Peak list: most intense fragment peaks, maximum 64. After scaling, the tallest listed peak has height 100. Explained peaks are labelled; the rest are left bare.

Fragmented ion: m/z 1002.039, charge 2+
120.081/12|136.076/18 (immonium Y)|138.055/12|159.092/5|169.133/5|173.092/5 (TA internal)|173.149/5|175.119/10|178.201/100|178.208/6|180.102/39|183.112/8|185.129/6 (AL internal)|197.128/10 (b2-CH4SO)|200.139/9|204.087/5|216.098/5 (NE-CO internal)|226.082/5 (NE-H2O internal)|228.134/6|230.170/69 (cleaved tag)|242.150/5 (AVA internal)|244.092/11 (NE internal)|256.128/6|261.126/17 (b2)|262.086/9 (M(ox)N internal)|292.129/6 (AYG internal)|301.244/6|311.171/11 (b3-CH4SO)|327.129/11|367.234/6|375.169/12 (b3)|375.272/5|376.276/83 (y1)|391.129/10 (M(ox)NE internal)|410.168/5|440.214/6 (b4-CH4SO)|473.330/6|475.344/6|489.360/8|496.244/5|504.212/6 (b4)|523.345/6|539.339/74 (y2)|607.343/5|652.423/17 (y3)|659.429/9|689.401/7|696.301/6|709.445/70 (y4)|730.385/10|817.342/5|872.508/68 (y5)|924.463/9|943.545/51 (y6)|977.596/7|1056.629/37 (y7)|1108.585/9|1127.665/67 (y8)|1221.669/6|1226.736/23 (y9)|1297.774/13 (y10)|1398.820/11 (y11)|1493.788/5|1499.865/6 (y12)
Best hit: LM(ox)NETTAVALAYGIYK(tmt), probability 99%
Chemical formula: C88[13C]4H148N19[15N]O27S; Theoretical neutral mass: 2002.0648 Da; Share of listed intensity explained: 66%; Precursor neutral mass: 2002.063 Da; Order taken from the database: L1-M2

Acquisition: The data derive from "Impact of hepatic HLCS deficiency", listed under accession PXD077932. Species of origin: Mus musculus. Experimental condition: run type: fraction series; material: liver; genotype: Hlcs floxed; time: 24 h fasted; tmt mix: eGFP-injected control and iCre-injected Hlcs liver knockout; fraction: 3. Proteolysis was carried out with trypsin. The spectra come from Orbitrap Fusion Lumos, and fragmentation was by HCD.